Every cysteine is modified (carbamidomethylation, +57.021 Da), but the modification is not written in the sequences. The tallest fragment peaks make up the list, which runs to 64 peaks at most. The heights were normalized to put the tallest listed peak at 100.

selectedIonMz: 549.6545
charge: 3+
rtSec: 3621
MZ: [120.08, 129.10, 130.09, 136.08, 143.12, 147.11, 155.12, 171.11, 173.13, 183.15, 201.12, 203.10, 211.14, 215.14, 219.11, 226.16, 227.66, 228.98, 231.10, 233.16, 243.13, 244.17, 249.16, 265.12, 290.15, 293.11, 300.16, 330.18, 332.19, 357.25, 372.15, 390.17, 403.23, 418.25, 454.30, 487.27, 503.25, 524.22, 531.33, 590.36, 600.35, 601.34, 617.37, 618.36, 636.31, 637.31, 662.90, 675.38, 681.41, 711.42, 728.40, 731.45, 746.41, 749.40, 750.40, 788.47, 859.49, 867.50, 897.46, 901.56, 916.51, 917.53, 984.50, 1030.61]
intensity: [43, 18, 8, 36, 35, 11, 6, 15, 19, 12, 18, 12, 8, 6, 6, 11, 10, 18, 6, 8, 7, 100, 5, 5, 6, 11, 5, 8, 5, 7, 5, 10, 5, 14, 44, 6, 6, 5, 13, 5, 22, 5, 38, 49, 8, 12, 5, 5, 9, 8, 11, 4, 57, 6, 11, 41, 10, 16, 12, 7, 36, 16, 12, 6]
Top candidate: KAFAISLGIEYPLPK (confidence 99%)
Modified residues: none; Molecular formula: C80H127N17O20; Calculated mass: 1645.9443 Da; Explained intensity: 79%; Cleavages seen: 11 of 14; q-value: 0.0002; Precursor neutral mass: 1645.942 Da; Order not fixed by the main ion series: K1-A4
Fragment ions: 147.11 -> y(1)+ | 244.17 -> y(2)+ | 357.25 -> y(3)+ | 454.30 -> y(4)+ | 227.66 -> y(4)++ | 617.37 -> y(5)+ | 746.41 -> y(6)+ | 859.49 -> y(7)+ | 916.51 -> y(8)+ | 418.25 -> b(4)+ | 531.33 -> b(5)+ | 618.36 -> b(6)+ | 731.45 -> b(7)+ | 788.47 -> b(8)+ | 901.56 -> b(9)+ | 129.10 -> y(1)-H2O+ | 130.09 -> y(1)-NH3+ | 226.16 -> y(2)-H2O+ | 728.40 -> y(6)-H2O+ | 330.18 -> b(3)-NH3+ | 600.35 -> b(6)-H2O+ | 143.12 -> internal-LG-CO | 171.11 -> internal-LG | 173.13 -> internal-IS-CO | 183.15 -> internal-PL-CO | 201.12 -> internal-IS | 211.14 -> internal-PL | 215.14 -> internal-IE-CO | 219.11 -> internal-AF | 243.13 -> internal-IE | 265.12 -> internal-EY-CO | 290.15 -> internal-AFA | 293.11 -> internal-EY | 300.16 -> internal-GIE | 372.15 -> internal-EYP-H2O | 390.17 -> internal-EYP | 403.23 -> internal-AFAI | 503.25 -> internal-IEYP | 120.08 -> Imm-F | 136.08 -> Imm-Y

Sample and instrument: Recorded for this sample: organism: Metallosphaera javensis; material: whole cells; treatment: none (host monoculture). Protease for the digest: trypsin. Fragmentation was carried out by HCD, with Orbitrap Exploris 480 as the instrument.